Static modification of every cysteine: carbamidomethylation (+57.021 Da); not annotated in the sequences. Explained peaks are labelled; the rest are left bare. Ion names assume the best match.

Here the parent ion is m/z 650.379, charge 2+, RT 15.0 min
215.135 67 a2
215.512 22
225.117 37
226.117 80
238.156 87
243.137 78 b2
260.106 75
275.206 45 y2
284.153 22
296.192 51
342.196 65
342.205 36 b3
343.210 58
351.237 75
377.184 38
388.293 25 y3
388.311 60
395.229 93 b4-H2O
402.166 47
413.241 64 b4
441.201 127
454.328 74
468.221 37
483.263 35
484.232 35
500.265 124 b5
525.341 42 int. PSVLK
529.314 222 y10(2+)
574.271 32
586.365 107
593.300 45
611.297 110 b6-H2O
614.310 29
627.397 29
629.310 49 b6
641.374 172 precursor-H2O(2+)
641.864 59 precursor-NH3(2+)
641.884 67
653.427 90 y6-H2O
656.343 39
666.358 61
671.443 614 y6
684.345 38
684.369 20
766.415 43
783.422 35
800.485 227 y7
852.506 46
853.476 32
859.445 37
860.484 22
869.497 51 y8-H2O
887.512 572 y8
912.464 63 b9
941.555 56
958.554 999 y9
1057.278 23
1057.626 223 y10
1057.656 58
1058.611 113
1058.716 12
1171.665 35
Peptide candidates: {"EIVASEPSVLKK": "99%"}
PTMs: none; Elemental formula: C58H102N14O19; Monoisotopic mass: 1298.7446 Da; Share of listed intensity explained: 67%; Order not fixed by the main ion series: E1-I2, P7-V9

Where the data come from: The biological source of the sample is Nicotiana benthamiana. Recorded for this sample: material: leaf; treatment: TurboID-EYFP-p14 (bait); extract: streptavidin enrichment of biotinylated proteins; dose: 200 µM biotin; time: 40 h post-infiltration plus 6 h biotin; method: timsTOF Pro 2, DDA. Peptides were generated by digestion with trypsin.